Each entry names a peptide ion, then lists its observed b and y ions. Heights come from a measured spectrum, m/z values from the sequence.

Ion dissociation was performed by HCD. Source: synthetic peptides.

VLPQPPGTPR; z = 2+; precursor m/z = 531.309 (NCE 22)
175.119;0.2 <y1>
213.160;4.1 <b2>
272.172;0.2 <y2>
310.213;0.2 <b3>
312.677;3.3 <y6++>
376.706;0.2 <y7++>
425.233;100.0 <y8++>
430.241;0.3 <y4>
438.271;1.6 <b4>
481.775;1.9 <y9++>
527.294;0.6 <y5>
535.324;0.2 <b5>
624.346;15.3 <y6>
752.405;0.5 <y7>
790.446;0.1 <b8>
849.458;6.7 <y8>

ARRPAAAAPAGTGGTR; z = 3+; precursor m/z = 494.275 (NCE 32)
175.119;22.6 <y1>
192.627;11.8 <b3++>
276.672;9.4 <b5++>
312.190;8.9 <b6++>
347.709;18.6 <b7++>
358.688;100.0 <y8++>
383.228;48.9 <b8++>
390.210;13.1 <y4>
394.206;7.2 <y9++>
431.754;7.9 <b9++>
467.272;12.4 <b10++>
491.257;10.1 <y5>
495.783;16.0 <b11++>
546.307;17.3 <b12++>
548.279;56.2 <y6>
549.289;7.2 <y13++>
574.818;20.4 <b13++>
603.329;24.3 <b14++>
619.316;49.2 <y7>
627.339;23.8 <y14++>
653.852;12.2 <b15++>
694.411;5.6 <b7>
716.369;96.8 <y8>
765.448;16.8 <b8>
787.406;13.3 <y9>
858.443;6.0 <y10>
1097.570;8.7 <y13>

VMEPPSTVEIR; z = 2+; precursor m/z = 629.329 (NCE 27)
175.119;3.0 <y1>
231.116;16.0 <b2>
288.203;3.0 <y2>
360.159;6.2 <b3>
401.227;14.9 <y7++>
417.246;4.4 <y3>
449.753;100.0 <y8++>
457.212;0.6 <b4>
516.314;2.7 <y4>
617.362;2.6 <y5>
704.394;2.4 <y6>
801.446;17.9 <y7>
898.499;39.7 <y8>
1027.542;12.5 <y9>

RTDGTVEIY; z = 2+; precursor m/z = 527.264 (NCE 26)
182.081;34.4 <y1>
295.165;14.7 <y2>
315.664;2.5 <b6++>
373.183;1.4 <b3>
380.185;10.7 <b7++>
436.727;2.1 <b8++>
531.252;5.9 <b5>
630.321;15.9 <b6>
759.363;100.0 <b7>
872.447;48.5 <b8>

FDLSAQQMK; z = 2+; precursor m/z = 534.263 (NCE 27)
147.113;7.7 <y1>
263.103;69.5 <b2>
278.153;6.3 <y2>
346.673;0.6 <y6++>
376.187;10.2 <b3>
403.215;14.9 <y7++>
406.212;6.3 <y3>
463.219;4.3 <b4>
534.270;32.8 <y4>
605.308;41.1 <y5>
662.314;1.5 <b6>
692.340;100.0 <y6>
790.373;2.1 <b7>
805.424;79.5 <y7>
920.451;36.6 <y8>

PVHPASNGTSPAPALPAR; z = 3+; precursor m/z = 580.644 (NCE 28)
175.119;5.6 <y1>
197.128;2.5 <b2>
312.695;83.6 <y6++>
334.187;7.3 <b3>
343.209;12.9 <y3>
348.214;5.5 <y7++>
380.690;4.0 <b8++>
396.740;29.2 <y8++>
431.214;3.3 <b9++>
440.256;9.7 <y9++>
456.293;8.1 <y4>
474.730;10.1 <b10++>
502.277;2.9 <b5>
523.257;2.4 <b11++>
527.330;8.7 <y5>
558.775;4.3 <b12++>
576.312;3.5 <y12++>
624.383;100.0 <y6>
695.420;13.8 <y7>
699.362;3.9 <b15++>
760.374;7.7 <b8>
792.473;50.1 <y8>
861.421;11.8 <b9>
879.505;9.5 <y9>
948.453;26.5 <b10>
1116.543;10.9 <b12>

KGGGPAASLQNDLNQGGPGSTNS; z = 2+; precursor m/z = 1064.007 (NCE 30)
186.124;2.5 <b2>
220.093;5.8 <y2>
243.145;2.1 <b3>
300.167;5.0 <b4>
321.140;6.2 <y3>
408.173;4.7 <y4>
468.257;15.9 <b6>
539.294;32.5 <b7>
548.773;1.5 <b12++>
562.247;100.0 <y6>
619.268;39.1 <y7>
626.326;14.9 <b8>
676.290;33.9 <y8>
726.365;3.9 <b15++>
739.410;23.3 <b9>
754.876;3.2 <b16++>
783.387;2.5 <b17++>
804.348;7.4 <y9>
860.424;2.4 <b19++>
867.468;21.2 <b10>
903.940;1.8 <b20++>
918.391;8.9 <y10>
981.511;12.6 <b11>
1011.485;2.2 <b22++>
1031.475;2.6 <y11>
1096.538;17.3 <b12>
1209.622;20.9 <b13>
1323.665;16.0 <b14>
1451.724;10.5 <b15>
1508.745;5.4 <b16>
1565.767;7.8 <b17>

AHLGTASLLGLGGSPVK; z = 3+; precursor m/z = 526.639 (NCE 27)
147.113;4.9 <y1>
209.103;3.0 <b2>
246.181;0.6 <y2>
319.666;1.6 <b7++>
322.187;2.5 <b3>
329.200;4.2 <y7++>
343.234;11.6 <y3>
357.711;1.6 <y8++>
376.208;5.7 <b8++>
414.253;5.3 <y9++>
430.266;3.4 <y4>
432.751;5.5 <b9++>
461.261;7.2 <b10++>
480.257;1.9 <b5>
487.287;14.5 <y5>
517.803;2.0 <b11++>
544.309;85.9 <y6>
546.314;1.5 <b12++>
551.294;6.2 <b6>
638.326;23.2 <b7>
657.393;19.0 <y7>
714.414;100.0 <y8>
716.401;2.0 <b16++>
751.410;43.0 <b8>
827.499;14.0 <y9>
864.494;7.4 <b9>
921.515;33.1 <b10>

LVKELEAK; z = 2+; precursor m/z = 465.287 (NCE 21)
147.113;8.7 <y1>
213.160;37.0 <b2>
218.150;47.7 <y2>
341.255;2.2 <b3>
347.193;1.8 <y3>
359.211;62.8 <y6++>
408.745;19.4 <y7++>
460.277;7.0 <y4>
470.297;4.5 <b4>
583.381;2.5 <b5>
589.319;24.7 <y5>
712.424;33.9 <b6>
717.414;100.0 <y6>
783.461;5.9 <b7>
816.483;10.8 <y7>

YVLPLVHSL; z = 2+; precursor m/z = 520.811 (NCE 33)
110.071;9.5 <imm H>
132.102;0.9 <y1>
219.134;3.5 <y2>
263.139;100.0 <b2>
284.676;0.3 <y5++>
333.203;37.5 <y6++>
356.193;63.4 <y3>
376.223;3.7 <b3>
389.745;6.4 <y7++>
455.261;16.0 <y4>
455.263;16.0 <b8++>
473.276;0.8 <b4>
568.345;8.4 <y5>
665.398;66.2 <y6>
778.482;26.7 <y7>
877.551;1.9 <y8>